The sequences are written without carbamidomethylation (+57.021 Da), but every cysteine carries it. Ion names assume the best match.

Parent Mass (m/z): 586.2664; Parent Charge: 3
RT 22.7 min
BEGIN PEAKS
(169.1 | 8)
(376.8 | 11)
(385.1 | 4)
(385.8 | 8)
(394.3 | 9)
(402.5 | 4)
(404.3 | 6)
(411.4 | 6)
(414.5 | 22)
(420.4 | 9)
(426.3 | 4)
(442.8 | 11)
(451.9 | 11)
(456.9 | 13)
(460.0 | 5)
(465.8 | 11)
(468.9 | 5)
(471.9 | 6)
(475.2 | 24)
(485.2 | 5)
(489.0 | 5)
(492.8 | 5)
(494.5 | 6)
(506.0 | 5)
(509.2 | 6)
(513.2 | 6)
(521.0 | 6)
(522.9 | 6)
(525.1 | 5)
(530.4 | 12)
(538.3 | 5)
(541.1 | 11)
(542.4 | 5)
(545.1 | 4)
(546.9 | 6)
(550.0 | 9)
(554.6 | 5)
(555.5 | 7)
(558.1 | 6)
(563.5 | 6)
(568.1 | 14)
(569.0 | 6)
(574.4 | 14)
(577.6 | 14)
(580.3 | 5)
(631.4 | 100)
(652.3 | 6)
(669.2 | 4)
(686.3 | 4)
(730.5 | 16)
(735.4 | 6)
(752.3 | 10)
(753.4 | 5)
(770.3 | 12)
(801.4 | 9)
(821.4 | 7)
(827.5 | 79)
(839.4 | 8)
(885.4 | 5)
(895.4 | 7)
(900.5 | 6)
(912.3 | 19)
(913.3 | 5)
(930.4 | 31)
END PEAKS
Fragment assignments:
| m/z | ion |
|---|---|
| 385.8 | b6 2+ |
| 404.3 | y3 |
| 414.5 | y8 2+ |
| 426.3 | b3 |
| 456.9 | b7-H2O 2+ |
| 465.8 | b7 2+ |
| 475.2 | y4 |
| 494.5 | y9 2+ |
| 574.4 | y5 |
| 631.4 | y6 |
| 652.3 | b5-NH3 |
| 669.2 | b5 |
| 730.5 | y7 |
| 752.3 | b6-H2O |
| 770.3 | b6 |
| 827.5 | y8 |
| 912.3 | b7-H2O |
| 930.4 | b7 |
Ranking:
1. QCHENTCPVGVATQR (almost certain)
PTMs: only the fixed ones
Elemental formula: C69H113N25O25S2
Monoisotopic mass: 1755.7781 Da
Mass error: -0.4 ppm
Intensity explained: 55%
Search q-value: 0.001

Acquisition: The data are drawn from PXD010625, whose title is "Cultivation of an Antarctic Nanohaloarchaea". Experimental condition: run type: fraction series; organism: Candidatus Nanohaloarchaeum antarcticus with Halorubrum lacusprofundi (enrichment co-culture); material: cells (whole cell protein extract); extract: SDS-PAGE gel slice, in-gel trypsin digest; fraction: gel slice above 315 kDa. The proteins were cleaved with trypsin. Instrument: Orbitrap Fusion Lumos. Expect fragment mass errors of up to 0.5 m/z.